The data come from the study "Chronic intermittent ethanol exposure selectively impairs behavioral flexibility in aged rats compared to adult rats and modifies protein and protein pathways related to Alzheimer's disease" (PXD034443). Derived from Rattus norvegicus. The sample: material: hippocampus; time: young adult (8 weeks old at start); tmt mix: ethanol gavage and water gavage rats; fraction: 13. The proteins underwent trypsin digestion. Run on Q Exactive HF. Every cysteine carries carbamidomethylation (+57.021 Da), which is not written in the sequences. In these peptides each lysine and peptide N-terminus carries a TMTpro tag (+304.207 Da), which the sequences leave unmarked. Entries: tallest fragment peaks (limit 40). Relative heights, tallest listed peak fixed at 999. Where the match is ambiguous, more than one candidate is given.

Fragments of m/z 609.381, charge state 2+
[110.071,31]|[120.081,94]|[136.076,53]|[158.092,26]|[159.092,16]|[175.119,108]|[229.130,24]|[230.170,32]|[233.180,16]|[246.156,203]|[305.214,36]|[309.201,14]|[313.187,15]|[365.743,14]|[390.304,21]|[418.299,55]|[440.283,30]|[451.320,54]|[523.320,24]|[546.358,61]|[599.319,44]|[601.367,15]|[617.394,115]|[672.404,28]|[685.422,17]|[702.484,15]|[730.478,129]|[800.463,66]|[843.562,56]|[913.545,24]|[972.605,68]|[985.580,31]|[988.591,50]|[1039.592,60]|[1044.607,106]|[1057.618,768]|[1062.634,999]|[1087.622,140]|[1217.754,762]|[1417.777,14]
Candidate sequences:
1. LQALLEAR [confident]
PTMs: only the fixed ones
Chemical formula: C48[13C]7H97N13[15N]2O15
Backbone bonds with an ion: 7 of 7
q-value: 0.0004
Organism: Rattus norvegicus
Explained peaks:
ion	m/z
y1-NH3	158.09
y1	175.12
y2-NH3	229.13
y2	246.16
tag ion	305.21
internal QAL	313.19
a1	390.30
b1	418.30
b2	546.36
y5	601.37
b3	617.39
y6	672.40
a4	702.48
b4	730.48
y7	800.46
b5	843.56
b6	972.61
precursor	1217.75